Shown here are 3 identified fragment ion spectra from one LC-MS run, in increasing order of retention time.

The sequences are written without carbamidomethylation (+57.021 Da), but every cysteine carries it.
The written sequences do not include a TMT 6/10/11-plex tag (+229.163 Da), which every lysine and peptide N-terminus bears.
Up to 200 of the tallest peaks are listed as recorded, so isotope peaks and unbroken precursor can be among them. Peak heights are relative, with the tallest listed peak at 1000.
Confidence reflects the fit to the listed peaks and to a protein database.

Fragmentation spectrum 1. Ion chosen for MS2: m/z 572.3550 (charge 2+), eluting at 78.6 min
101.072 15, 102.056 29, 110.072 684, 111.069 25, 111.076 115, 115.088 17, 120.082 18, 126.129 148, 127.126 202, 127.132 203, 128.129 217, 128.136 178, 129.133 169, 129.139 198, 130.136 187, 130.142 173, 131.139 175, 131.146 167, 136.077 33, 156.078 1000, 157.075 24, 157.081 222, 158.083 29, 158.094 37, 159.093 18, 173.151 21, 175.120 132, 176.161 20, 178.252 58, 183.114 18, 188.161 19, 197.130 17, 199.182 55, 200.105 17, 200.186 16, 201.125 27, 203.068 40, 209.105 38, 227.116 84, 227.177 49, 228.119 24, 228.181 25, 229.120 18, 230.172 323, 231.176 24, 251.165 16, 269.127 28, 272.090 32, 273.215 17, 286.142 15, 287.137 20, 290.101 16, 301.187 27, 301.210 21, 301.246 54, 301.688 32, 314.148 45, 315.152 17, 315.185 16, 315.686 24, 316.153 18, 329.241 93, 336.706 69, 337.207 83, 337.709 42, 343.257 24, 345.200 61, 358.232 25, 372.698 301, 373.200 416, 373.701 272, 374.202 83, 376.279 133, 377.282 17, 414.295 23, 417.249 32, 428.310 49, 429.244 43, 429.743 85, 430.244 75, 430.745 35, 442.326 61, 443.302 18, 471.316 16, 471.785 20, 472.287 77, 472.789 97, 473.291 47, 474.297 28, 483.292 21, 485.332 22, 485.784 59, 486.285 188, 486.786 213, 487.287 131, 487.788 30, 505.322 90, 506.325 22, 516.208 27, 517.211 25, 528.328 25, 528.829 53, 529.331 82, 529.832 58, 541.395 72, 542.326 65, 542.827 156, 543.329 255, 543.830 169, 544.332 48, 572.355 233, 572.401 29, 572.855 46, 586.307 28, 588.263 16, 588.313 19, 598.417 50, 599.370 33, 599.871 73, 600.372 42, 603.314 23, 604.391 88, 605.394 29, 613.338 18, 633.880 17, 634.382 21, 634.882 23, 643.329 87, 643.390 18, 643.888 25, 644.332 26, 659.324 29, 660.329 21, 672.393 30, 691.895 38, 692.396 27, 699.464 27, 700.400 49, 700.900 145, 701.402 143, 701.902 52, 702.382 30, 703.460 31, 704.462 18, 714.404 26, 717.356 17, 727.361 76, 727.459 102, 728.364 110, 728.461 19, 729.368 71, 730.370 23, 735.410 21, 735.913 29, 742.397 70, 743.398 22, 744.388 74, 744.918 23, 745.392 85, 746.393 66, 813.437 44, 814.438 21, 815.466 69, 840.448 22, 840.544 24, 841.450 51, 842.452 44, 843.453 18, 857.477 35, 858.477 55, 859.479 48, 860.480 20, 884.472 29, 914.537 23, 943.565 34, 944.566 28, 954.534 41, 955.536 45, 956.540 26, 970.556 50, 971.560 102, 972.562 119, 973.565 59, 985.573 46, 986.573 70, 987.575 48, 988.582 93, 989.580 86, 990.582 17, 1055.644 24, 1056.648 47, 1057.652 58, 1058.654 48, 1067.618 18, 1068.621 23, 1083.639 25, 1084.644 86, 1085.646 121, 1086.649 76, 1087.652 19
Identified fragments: 102.056 immonium E, 126.129 reporter ion, 127.126 reporter ion, 127.132 reporter ion, 128.129 reporter ion, 128.136 reporter ion, 129.133 reporter ion, 129.139 reporter ion, 130.136 reporter ion, 130.142 reporter ion, 131.139 reporter ion, 131.146 reporter ion, 158.094 y1-NH3, 175.120 y1, 230.172 cleaved tag, 231.176 cleaved tag isotope, 287.137 y2-NH3, 301.246 a1, 329.241 b1, 417.249 y3, 442.326 b2, 541.395 b3, 572.355 prec^2, 572.855 prec^2 isotope, 598.417 b4, 603.314 y5, 699.464 a5, 702.382 y6, 727.459 b5, 728.461 b5 isotope, 815.466 y7, 840.544 b6
First choice: VIVGEIER
Confidence: 90%
Also possible: none
Modifications: only the fixed ones
Explained intensity: 25%

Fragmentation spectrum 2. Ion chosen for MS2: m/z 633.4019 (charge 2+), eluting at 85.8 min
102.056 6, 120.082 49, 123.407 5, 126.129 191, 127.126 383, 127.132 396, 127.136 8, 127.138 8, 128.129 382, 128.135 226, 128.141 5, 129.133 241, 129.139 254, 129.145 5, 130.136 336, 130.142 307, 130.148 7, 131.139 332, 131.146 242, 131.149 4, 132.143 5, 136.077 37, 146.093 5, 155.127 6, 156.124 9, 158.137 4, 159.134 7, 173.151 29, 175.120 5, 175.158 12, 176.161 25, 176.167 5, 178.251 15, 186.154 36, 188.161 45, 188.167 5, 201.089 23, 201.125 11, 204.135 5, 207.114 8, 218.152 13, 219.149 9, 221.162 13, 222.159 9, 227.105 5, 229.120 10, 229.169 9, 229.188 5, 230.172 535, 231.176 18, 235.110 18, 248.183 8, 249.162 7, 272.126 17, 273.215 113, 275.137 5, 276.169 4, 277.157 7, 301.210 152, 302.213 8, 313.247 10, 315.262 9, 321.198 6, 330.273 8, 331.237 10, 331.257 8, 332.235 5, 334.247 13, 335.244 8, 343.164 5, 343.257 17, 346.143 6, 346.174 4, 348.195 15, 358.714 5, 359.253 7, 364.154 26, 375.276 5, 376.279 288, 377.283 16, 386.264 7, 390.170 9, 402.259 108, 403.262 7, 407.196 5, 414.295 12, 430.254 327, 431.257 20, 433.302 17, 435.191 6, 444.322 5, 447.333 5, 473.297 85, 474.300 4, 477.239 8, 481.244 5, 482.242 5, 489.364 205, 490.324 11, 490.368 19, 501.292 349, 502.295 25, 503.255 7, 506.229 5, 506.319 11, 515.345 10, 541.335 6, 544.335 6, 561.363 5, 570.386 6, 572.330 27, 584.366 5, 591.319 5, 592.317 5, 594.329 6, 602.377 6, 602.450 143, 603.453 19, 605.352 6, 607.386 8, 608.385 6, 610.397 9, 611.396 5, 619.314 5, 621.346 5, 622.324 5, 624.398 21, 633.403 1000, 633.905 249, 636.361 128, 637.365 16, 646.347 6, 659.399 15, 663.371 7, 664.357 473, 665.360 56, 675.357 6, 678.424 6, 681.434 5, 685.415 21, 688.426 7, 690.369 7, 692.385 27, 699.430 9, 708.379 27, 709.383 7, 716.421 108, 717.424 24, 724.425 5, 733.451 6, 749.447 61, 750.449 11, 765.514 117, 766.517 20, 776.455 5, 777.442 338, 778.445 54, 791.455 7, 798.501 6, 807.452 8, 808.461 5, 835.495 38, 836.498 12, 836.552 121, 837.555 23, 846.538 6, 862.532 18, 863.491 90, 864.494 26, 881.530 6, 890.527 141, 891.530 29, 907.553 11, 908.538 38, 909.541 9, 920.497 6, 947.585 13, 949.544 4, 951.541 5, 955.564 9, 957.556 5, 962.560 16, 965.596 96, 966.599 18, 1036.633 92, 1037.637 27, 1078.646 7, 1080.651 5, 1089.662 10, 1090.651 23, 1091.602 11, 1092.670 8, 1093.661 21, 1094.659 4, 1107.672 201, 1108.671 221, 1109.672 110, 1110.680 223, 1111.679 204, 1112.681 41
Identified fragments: 102.056 immonium E, 126.129 reporter ion, 127.126 reporter ion, 127.132 reporter ion, 127.136 reporter ion, 127.138 reporter ion, 128.129 reporter ion, 128.135 reporter ion, 128.141 reporter ion, 129.133 reporter ion, 129.139 reporter ion, 129.145 reporter ion, 130.136 reporter ion, 130.142 reporter ion, 130.148 reporter ion, 131.139 reporter ion, 131.146 reporter ion, 131.149 reporter ion, 132.143 reporter ion isotope, 136.077 immonium Y, 201.089 internal EA, 207.114 internal AY-CO, 230.172 cleaved tag, 231.176 cleaved tag isotope, 235.110 internal AY, 249.162 internal YL-CO, 273.215 a1, 277.157 internal YL, 301.210 b1, 302.213 b1 isotope, 346.143 internal EAY-H2O, 348.195 internal AYL, 359.253 y1-NH3, 364.154 internal EAY, 376.279 y1, 377.283 y1 isotope, 402.259 a2, 403.262 a2 isotope, 430.254 b2, 431.257 b2 isotope, 473.297 a3, 474.300 a3 isotope, 477.239 internal EAYL, 489.364 y2, 490.368 y2 isotope, 501.292 b3, 502.295 b3 isotope, 602.450 y3, 603.453 y3 isotope, 624.398 prec-H2O^2, 633.403 prec^2, 633.905 prec^2 isotope, 636.361 a4, 637.365 a4 isotope, 646.347 b4-H2O, 664.357 b4, 665.360 b4 isotope, 749.447 a5, 750.449 a5 isotope, 765.514 y4, 766.517 y4 isotope, 777.442 b5, 778.445 b5 isotope, 836.552 y5, 837.555 y5 isotope, 862.532 a6, 890.527 b6, 891.530 b6 isotope, 947.585 y6-H2O, 965.596 y6, 966.599 y6 isotope
First choice: AEAYLLK
Confidence: 98%
Also possible: none
Modifications: only the fixed ones
Explained intensity: 78%

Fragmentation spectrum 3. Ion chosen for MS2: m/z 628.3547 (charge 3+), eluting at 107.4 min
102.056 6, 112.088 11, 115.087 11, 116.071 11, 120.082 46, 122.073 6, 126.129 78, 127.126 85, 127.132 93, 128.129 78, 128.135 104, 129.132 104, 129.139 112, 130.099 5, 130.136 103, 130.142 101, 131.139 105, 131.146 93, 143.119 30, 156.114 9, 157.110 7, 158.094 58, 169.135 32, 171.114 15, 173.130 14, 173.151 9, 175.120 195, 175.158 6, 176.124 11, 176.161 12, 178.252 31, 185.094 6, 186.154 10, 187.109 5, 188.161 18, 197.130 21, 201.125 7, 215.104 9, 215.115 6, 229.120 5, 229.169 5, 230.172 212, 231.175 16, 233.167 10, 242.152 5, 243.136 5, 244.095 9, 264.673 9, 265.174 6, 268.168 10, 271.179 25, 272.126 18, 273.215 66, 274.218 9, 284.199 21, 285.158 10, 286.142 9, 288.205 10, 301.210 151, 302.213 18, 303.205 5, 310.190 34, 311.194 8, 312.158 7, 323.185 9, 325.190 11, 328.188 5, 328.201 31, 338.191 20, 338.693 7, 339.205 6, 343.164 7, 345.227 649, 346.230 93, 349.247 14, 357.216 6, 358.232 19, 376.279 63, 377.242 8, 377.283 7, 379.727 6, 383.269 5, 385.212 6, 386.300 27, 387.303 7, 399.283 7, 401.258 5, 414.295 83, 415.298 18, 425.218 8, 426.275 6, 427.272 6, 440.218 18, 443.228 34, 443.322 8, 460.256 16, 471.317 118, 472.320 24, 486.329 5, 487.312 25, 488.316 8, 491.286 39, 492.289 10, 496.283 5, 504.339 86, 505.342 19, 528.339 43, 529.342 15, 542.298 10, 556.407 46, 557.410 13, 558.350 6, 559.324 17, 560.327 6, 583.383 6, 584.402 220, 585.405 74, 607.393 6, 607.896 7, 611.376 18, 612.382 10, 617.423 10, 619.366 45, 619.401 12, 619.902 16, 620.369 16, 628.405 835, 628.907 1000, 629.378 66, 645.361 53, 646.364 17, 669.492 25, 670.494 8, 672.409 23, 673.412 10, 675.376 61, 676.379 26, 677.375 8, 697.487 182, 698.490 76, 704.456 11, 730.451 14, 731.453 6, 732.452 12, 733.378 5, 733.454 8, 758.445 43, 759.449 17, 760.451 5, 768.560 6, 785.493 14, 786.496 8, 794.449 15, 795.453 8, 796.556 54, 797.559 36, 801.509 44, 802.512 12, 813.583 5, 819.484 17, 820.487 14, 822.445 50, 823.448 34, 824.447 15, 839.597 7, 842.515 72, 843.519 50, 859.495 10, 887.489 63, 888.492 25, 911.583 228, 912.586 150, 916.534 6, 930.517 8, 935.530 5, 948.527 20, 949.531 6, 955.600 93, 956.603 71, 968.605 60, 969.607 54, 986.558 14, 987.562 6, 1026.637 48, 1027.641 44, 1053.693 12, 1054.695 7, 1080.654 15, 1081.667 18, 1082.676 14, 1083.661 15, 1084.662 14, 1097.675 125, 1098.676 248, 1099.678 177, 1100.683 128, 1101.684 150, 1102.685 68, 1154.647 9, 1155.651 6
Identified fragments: 102.056 immonium E, 120.082 immonium F, 126.129 reporter ion, 127.126 reporter ion, 127.132 reporter ion, 128.129 reporter ion, 128.135 reporter ion, 129.132 reporter ion, 129.139 reporter ion, 130.136 reporter ion, 130.142 reporter ion, 131.139 reporter ion, 131.146 reporter ion, 230.172 cleaved tag, 231.175 cleaved tag isotope, 310.190 y3^2, 358.232 b1, 376.279 y1, 377.283 y1 isotope, 443.322 a2, 471.317 b2, 472.320 b2 isotope, 486.329 y2-H2O, 487.312 y2-NH3, 488.316 y2-NH3 isotope, 504.339 y2, 505.342 y2 isotope, 528.339 b3, 529.342 b3 isotope, 611.376 b4-CH4SO, 612.382 b4-CH4SO isotope, 619.366 y3, 620.369 y3 isotope, 675.376 b4, 676.379 b4 isotope, 732.452 y4, 733.454 y4 isotope, 758.445 b5-CH4SO, 759.449 b5-CH4SO isotope, 760.451 b5-CH4SO 2nd isotope, 794.449 a5, 795.453 a5 isotope, 819.484 y5, 820.487 y5 isotope, 822.445 b5, 823.448 b5 isotope, 824.447 b5 2nd isotope, 930.517 y6-H2O, 935.530 b6, 948.527 y6, 949.531 y6 isotope
First choice: QIGM(ox)FIESLDQK
Confidence: 90%
Also possible: none
Modifications: oxidation on M4
Explained intensity: 24%
Looks chimeric with: ALGLIVDGLR, 2+, precursor 628.41. Ions: 175.120 y1, 288.205 y2, 345.227 y3, 414.295 b2, 460.256 y4, 559.324 y5, 584.402 b4, 672.409 y6, 697.487 b5, 785.493 y7, 796.556 b6, 842.515 y8, 911.583 b7, 955.600 y9, 968.605 b8

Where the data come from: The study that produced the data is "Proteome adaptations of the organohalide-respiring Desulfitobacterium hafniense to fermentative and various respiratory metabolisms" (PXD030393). Organism of origin: Desulfitobacterium hafniense DCB-2. The sample: strain: DCB-2; material: cells; extract: OFF-Gel peptide fraction; fraction: 02. Digestion: trypsin. Fragmentation was carried out by HCD, with Orbitrap Fusion Lumos as the instrument.